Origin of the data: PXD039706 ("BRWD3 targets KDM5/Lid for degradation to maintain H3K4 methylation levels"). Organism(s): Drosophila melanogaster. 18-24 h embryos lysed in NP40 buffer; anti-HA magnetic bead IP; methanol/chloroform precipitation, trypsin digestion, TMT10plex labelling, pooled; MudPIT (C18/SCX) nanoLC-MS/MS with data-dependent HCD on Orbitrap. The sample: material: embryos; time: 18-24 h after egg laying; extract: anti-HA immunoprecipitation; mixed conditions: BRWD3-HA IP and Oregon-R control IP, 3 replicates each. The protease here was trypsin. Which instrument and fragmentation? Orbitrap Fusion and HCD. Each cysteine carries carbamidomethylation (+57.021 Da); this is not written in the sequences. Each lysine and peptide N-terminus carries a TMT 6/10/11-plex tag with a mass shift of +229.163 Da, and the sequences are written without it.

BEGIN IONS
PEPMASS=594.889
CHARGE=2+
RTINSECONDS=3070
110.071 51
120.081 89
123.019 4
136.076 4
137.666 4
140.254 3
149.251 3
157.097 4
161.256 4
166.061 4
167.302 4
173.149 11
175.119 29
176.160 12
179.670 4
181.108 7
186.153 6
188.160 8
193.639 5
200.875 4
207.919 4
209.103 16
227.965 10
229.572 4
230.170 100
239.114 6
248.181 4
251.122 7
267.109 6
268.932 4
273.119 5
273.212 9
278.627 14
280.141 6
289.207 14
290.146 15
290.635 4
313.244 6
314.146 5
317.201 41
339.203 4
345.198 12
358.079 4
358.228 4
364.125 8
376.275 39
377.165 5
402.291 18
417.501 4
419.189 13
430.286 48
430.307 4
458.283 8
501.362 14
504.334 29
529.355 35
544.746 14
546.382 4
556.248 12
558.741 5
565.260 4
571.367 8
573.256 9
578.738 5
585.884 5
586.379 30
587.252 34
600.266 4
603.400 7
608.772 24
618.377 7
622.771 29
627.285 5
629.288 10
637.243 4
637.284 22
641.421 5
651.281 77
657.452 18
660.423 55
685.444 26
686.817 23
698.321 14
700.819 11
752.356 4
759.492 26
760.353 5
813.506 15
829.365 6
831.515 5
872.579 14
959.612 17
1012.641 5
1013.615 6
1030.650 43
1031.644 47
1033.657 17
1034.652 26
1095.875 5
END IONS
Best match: SLVGVQK
Assignment confidence: high
Modifications: only the fixed ones
Molecular formula: C48[13C]8H99N11[15N]2O14
Cleavages seen: 6 of 6
Source protein: Cofilin/actin-depolymerizing factor homolog (tsr, P45594)
Protein positions: 117-123
Organism: Drosophila melanogaster
Measured neutral mass: 1187.763 Da
Labelled peaks:
- tag ion, 230.170
- y4, 660.423
- b2, 430.286
- b1, 317.201
- y1, 376.275
- b3, 529.355
- b4, 586.379
- y2, 504.334
- b5, 685.444
- y5, 759.492
- a2, 402.291
- a5, 657.452
- b6, 813.506
- y6, 872.579
- a1, 289.207
- a3, 501.362
- y3, 603.400
- p-H2O^2, 585.884